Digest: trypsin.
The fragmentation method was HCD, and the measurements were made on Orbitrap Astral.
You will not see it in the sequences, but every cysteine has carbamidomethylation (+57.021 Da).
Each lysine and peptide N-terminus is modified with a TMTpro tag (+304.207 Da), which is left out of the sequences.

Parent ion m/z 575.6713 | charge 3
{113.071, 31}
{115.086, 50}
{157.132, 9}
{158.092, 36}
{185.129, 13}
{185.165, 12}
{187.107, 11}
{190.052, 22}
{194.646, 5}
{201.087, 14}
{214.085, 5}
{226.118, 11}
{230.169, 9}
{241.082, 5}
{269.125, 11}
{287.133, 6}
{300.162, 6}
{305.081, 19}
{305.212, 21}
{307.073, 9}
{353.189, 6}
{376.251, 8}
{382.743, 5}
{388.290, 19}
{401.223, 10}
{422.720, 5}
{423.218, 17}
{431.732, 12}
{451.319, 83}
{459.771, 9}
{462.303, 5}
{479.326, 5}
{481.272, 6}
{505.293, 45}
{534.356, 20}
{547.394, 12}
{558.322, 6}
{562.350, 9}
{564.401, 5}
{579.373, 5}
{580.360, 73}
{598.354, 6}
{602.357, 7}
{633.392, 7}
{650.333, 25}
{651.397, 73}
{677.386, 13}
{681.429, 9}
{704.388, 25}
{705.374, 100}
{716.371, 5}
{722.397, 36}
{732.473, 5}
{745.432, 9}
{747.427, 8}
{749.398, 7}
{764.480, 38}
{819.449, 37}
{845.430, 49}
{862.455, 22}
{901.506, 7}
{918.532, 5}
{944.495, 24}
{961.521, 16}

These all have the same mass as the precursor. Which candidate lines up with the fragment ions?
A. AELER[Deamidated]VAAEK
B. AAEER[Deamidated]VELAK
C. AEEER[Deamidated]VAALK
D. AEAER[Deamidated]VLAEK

D - AEAER[Deamidated]VLAEK.

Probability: 90%
Peaks accounted for:
157.13: LA-CO internal
185.13: LA internal
201.09: EA internal
269.13: ER[Deamidated]-H2O internal
287.13: ER[Deamidated] internal
305.21: intact tag
376.25: b1
382.74: y4²⁺
423.22: b5-NH3²⁺
431.73: b5²⁺
451.32: y1
505.29: b2
558.32: b3-H2O
562.35: y2-H2O
580.36: y2
633.39: y3-H2O
651.40: y3
705.37: b4
764.48: y4
845.43: b5-NH3
862.46: b5
944.50: b6-NH3
961.52: b6